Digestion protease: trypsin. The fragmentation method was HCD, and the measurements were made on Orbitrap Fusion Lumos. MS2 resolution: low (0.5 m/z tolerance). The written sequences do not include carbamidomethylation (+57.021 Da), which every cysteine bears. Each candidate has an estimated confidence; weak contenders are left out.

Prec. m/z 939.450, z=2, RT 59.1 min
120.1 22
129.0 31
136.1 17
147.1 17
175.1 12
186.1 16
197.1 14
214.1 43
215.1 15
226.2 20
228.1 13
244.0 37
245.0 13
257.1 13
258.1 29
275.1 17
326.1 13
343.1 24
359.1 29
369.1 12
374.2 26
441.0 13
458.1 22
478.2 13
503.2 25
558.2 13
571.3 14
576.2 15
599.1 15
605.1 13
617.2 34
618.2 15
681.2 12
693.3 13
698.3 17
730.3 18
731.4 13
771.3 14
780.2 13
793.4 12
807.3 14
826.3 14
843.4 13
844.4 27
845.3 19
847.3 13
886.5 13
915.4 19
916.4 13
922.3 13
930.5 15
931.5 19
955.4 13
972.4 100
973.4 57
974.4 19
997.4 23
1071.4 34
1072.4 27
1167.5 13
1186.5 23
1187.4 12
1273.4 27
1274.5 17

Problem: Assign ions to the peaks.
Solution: 120.1 imm. F; 129.0 y1-H2O; 147.1 y1; 186.1 a2; 197.1 b2-NH3; 214.1 b2; 257.1 y2-H2O; 258.1 y2-NH3; 275.1 y2; 326.1 b3-NH3; 343.1 b3; 374.2 y3; 441.0 b4-NH3; 458.1 b4; 503.2 y4; 605.1 b5; 617.2 y5; 618.2 y5 isotope; 730.3 y6; 807.3 b7; 844.4 y7; 845.3 y7 isotope; 915.4 y8; 916.4 y8 isotope; 930.5 precursor-H2O²⁺; 955.4 y9-NH3; 972.4 y9; 973.4 y9 isotope; 1071.4 y10; 1072.4 y10 isotope; 1186.5 y11; 1187.4 y11 isotope; 1273.4 y12; 1274.5 y12 isotope

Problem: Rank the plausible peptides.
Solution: VNEDFSDVGANINEVQK
Assignment confidence: secure, 99%
Next best: -

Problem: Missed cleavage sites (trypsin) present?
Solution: The peptide contains none.

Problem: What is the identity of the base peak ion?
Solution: The peak at m/z 972.4 comes from y9, that is, the last 9 residues (GANINEVQK), charge 1+.